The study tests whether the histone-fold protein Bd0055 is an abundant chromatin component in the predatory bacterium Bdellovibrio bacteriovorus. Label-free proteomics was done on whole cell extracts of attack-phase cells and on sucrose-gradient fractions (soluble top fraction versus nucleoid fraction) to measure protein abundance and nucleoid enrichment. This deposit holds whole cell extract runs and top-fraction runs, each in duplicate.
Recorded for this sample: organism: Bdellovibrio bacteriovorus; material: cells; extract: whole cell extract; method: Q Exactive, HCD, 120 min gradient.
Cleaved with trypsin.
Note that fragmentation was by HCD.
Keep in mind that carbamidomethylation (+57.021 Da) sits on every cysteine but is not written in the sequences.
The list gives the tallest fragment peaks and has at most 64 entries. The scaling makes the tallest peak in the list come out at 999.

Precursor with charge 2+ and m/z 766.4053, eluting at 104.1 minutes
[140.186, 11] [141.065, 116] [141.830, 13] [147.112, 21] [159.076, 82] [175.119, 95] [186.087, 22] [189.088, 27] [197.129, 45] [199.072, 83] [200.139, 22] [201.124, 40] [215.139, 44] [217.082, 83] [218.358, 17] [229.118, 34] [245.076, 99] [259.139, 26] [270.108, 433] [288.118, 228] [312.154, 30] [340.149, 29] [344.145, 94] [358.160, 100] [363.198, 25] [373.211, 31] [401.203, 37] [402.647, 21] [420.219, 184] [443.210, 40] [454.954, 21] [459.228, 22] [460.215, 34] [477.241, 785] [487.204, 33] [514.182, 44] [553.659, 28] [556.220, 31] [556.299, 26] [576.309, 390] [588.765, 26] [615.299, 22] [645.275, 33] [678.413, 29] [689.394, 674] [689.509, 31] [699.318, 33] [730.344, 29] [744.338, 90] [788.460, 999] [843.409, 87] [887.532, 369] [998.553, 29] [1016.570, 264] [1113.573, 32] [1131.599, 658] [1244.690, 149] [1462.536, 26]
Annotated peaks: 141.065 is b2-H2O, 159.076 is b2, 175.119 is y1, 189.088 is ST internal, 199.072 is SE-H2O internal, 201.124 is ID-CO internal, 217.082 is SE internal, 229.118 is ID internal, 245.076 is DE internal, 259.139 is y2-NH3, 270.108 is b3-H2O, 288.118 is b3, 340.149 is EID-H2O internal, 344.145 is DEV internal, 358.160 is EID internal, 363.198 is y3, 401.203 is b4, 420.219 is y4, 443.210 is DEVV internal, 459.228 is y5-H2O, 460.215 is y5-NH3, 477.241 is y5, 487.204 is EIDE internal, 576.309 is y6, 645.275 is b6, 689.394 is y7, 744.338 is b7, 788.460 is y8, 843.409 is b8, 887.532 is y9, 998.553 is y10-H2O, 1016.570 is y10, 1131.599 is y11, 1244.690 is y12
Possible identities: {"ASEIDEVVLVGGSTR": "99%"}
Modified residues: none
Monoisotopic mass: 1530.7890 Da
Cleavages seen: 12 of 14
From protein: Chaperone protein DnaK (dnaK, Q6MNF8)
Taxon: Bdellovibrio bacteriovorus
Order not shown by the fragments: A1-S2, S13-T14